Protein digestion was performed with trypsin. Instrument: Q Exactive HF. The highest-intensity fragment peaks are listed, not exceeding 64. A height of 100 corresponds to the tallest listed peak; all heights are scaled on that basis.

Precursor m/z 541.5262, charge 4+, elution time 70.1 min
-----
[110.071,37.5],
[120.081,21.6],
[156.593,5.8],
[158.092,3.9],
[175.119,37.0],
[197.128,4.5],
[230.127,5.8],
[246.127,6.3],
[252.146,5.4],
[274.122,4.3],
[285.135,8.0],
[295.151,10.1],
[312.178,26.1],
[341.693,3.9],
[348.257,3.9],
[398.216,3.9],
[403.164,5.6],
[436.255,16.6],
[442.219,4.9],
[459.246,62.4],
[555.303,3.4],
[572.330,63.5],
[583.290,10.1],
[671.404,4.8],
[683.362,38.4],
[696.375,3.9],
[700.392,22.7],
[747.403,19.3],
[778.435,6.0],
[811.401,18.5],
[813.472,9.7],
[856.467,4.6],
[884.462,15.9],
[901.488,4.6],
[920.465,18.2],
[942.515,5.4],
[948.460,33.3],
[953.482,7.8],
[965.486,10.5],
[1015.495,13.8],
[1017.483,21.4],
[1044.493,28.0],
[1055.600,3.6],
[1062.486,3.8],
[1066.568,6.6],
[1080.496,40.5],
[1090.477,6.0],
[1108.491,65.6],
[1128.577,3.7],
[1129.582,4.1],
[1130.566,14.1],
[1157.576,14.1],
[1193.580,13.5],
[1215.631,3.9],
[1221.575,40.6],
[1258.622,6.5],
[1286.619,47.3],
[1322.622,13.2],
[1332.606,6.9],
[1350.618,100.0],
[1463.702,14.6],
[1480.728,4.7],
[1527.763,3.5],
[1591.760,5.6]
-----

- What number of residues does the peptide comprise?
  14 residues.

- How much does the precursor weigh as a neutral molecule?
  Taking the proton mass 1.00728 off the m/z and then multiplying by 4 gives 2162.076 Da.

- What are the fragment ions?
  immonium H (110.071) | immonium F (120.081) | y2(2+) (156.593) | y1-NH3 (158.092) | y1 (175.119) | y3(2+) (230.127) | int. C(cam)L-CO (246.127) | int. C(cam)L (274.122) | int. FH (285.135) | y2-NH3 (295.151) | y2 (312.178) | int. LFH (398.216) | int. C(cam)LE (403.164) | b1 (436.255) | y3-NH3 (442.219) | y3 (459.246) | y4 (572.330) | b2 (583.290) | y5-NH3 (683.362) | b3 (696.375) | y5 (700.392) | b4-CH4SO (747.403) | b4 (811.401) | y6 (813.472) | b5-CH4SO (884.462) | a5 (920.465) | y7 (942.515) | b5 (948.460) | b6-CH4SO (1044.493) | y8 (1055.600) | a6 (1080.496) | b6-H2O (1090.477) | b6 (1108.491) | b7-CH4SO (1157.576) | a7 (1193.580) | y9 (1215.631) | b7 (1221.575) | b8-CH4SO (1286.619) | a8 (1322.622) | b8-H2O (1332.606) | b8 (1350.618) | b9 (1463.702) | b10-CH4SO (1527.763) | b10 (1591.760)

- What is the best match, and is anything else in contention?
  {"(tmtpro)-MM(ox)LDHC(cam)LELQLFHR": "high, 98%"}

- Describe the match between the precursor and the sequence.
  theoretical_mz=541.5263; error=-0.1 ppm.

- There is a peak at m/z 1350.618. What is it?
  The ion b8 gives the peak at m/z 1350.618; it corresponds to the first 8 residues (MMLDHCLE), charge 1+.